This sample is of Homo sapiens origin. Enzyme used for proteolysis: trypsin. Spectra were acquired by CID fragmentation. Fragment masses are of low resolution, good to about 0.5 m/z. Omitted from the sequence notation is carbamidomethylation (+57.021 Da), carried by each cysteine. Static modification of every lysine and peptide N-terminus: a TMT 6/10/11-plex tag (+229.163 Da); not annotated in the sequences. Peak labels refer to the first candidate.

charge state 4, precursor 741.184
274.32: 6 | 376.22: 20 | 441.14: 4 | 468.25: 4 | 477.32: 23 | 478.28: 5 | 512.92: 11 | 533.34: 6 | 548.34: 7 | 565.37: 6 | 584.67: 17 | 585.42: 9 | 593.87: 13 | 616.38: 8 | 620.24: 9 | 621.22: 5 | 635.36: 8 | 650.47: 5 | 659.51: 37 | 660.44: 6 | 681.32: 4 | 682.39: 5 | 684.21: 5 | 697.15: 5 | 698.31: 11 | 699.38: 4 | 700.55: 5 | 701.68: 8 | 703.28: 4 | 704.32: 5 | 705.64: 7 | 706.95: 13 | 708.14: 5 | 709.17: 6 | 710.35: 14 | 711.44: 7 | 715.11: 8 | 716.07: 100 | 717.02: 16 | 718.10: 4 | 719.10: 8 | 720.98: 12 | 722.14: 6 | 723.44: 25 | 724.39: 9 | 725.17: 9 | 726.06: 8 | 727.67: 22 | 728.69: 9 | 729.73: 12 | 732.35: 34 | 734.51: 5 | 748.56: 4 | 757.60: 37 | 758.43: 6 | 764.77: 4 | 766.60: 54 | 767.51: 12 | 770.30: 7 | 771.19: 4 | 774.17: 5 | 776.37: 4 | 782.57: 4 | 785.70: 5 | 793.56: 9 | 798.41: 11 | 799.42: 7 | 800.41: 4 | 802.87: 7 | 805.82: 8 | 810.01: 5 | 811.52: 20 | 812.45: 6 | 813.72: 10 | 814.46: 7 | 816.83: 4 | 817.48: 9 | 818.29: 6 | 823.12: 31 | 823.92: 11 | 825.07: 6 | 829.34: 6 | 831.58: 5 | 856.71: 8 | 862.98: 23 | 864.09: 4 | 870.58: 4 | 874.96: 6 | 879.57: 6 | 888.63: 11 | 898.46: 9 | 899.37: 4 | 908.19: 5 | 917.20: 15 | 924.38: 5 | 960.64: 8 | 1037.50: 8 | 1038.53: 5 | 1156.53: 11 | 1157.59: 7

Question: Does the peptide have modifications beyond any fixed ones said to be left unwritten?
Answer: No modification to report.

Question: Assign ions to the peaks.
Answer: {"y1 +K": 376.22, "y2 +T": 477.32, "y3 +A": 548.34, "y4 +S": 635.36, "y5 +Y": 798.41, "y12++": 766.60, "y13++ +L": 823.12, "y14++ +M": 888.63, "y15++ +G": 917.20, "y16++ +S": 960.64, "b5": 698.31, "b6 +I": 811.52, "b7 +S": 898.46, "b11++": 593.87, "b12++ +M": 659.51, "b13++ +L": 716.07, "b16++ +PVP": 862.98, "y12-H2O++": 757.60, "b6-H2O": 793.56, "b13-H2O++": 706.95, "y2 isotope": 478.28, "b5 isotope": 699.38, "y5 isotope": 799.42, "b6 isotope": 812.45, "b7 isotope": 899.37}

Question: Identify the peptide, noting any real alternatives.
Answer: GAILNISSGSGMLPVPLLTIYSATK 99%